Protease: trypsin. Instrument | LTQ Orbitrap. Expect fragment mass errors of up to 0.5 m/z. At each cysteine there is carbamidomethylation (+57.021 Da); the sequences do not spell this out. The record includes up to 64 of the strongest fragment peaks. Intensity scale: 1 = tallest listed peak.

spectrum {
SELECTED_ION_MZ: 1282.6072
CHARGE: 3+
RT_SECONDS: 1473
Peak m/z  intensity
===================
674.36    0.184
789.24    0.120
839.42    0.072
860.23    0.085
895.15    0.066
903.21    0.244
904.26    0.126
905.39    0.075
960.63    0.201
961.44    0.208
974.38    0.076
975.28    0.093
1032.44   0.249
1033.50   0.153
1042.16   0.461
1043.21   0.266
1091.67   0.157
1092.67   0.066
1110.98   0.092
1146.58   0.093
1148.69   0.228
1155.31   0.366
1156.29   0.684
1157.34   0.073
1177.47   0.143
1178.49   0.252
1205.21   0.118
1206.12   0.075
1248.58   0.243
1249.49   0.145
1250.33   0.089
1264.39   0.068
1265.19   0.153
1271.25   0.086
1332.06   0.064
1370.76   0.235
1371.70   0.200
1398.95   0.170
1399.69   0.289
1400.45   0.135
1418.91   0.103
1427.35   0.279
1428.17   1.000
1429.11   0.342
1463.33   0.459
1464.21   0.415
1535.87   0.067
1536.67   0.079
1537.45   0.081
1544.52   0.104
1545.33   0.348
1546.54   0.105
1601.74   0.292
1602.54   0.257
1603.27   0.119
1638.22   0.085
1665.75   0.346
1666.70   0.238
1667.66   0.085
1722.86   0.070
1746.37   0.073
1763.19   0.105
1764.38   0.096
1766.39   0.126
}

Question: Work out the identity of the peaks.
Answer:
mz,ion
674.36,y5
789.24,y6
860.23,y7
903.21,y16 2+ or b8-H2O
960.63,y17 2+
961.44,y8
974.38,b9-H2O
1032.44,y9
1033.50,y9 isotope
1042.16,y18 2+
1091.67,y19 2+
1110.98,y32 3+
1146.58,y21-H2O 2+
1148.69,y33 3+
1155.31,y21 2+
1205.21,y22 2+
1248.58,y23 2+
1370.76,y25 2+
1428.17,y27 2+
1463.33,y28 2+
1535.87,y29-H2O 2+
1536.67,b15
1544.52,y29 2+
1601.74,y30 2+
1665.75,y32 2+

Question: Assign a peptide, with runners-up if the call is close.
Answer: EWSLGANYAGGPFSVGAVYDQSNQTTIATADNKEQR (secure)

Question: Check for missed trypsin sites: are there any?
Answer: Count: 1. Location: after K33.

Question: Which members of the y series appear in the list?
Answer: y5, y6, y7, y8, y9, y17, y18, y19, y21, y22, y23, y25, y27, y28, y29, y30, y32 and y33.

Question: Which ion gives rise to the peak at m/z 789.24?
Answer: What appears at m/z 789.24 is y6, namely the last 6 residues (DNKEQR), charge 1+.